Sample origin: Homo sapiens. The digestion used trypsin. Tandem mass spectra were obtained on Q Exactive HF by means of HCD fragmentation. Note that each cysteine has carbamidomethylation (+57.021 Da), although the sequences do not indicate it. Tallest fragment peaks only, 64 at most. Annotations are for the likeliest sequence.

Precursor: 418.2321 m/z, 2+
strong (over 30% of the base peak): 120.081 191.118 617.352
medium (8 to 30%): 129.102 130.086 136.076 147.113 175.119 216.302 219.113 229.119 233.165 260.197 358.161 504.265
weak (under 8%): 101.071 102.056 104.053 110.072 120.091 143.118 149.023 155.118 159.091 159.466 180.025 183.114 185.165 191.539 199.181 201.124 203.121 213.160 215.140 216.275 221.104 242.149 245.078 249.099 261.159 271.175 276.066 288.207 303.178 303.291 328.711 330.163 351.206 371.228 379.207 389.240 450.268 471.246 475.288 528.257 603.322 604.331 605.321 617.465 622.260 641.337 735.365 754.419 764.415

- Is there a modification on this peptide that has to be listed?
  No, there is none to report.

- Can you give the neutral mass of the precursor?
  834.450 Da, obtained as 2 × (m/z − 1.00728).

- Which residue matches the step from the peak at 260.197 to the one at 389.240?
  Gap: 129.043 | Match: glutamate (E) | Residue mass: 129.043

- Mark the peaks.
  147.113 y1+ +K
260.197 y2+ +L
389.240 y3+ +E
504.265 y4+ +D
617.352 y5+ +L
764.415 y6+ +F
219.113 b2+ +AF
129.102 y1-H2O+
130.086 y1-NH3+
371.228 y3-H2O+
191.118 a2+
201.124 int. LD-CO
229.119 int. LD
233.165 int. FL-CO
245.078 int. DE
261.159 int. FL
358.161 int. LDE
471.246 int. LDEL
102.056 immonium E
120.081 immonium F

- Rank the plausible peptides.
  AFLDELK (confident)